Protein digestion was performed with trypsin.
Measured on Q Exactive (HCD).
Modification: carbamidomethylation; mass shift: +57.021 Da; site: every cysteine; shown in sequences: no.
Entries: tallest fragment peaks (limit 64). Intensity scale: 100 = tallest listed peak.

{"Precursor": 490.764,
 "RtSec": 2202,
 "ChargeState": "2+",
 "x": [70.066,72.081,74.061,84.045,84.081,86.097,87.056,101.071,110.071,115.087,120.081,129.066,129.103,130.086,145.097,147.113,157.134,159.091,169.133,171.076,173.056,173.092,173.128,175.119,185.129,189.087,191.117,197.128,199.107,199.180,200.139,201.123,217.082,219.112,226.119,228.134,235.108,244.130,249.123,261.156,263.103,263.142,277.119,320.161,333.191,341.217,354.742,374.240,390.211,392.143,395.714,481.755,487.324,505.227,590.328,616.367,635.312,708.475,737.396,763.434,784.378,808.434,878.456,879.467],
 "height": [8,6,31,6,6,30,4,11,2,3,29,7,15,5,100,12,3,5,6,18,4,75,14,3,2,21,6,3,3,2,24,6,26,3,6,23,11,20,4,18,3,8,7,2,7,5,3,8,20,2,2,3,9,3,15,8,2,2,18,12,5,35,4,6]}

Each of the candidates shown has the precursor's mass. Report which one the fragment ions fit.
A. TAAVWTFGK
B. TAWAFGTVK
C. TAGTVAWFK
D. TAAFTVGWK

TAAFTVGWK, option D.

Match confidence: 99%
Fragment matches: y1 +K = 147.113 | y2 +W = 333.191 | y3 +G = 390.211 | y5 +TV = 590.328 | y6 +F = 737.396 | y7 +A = 808.434 | y8 +A = 879.467 | b2 +TA = 173.092 | b3 +A = 244.130 | y1-H2O = 129.103 | y1-NH3 = 130.086 | y7-H2O++ = 395.714 | b3-H2O = 226.119 | a1 = 74.061 | a2 = 145.097 | p-H2O++ = 481.755 | internal-TV-CO = 173.128 | internal-AF-CO = 191.117 | internal-TV = 201.123 | internal-AF = 219.112 | internal-FT = 249.123 | internal-AFT = 320.161 | Imm-V = 72.081 | Imm-K-NH3 = 84.081 | Imm-F = 120.081 | Imm-W = 159.091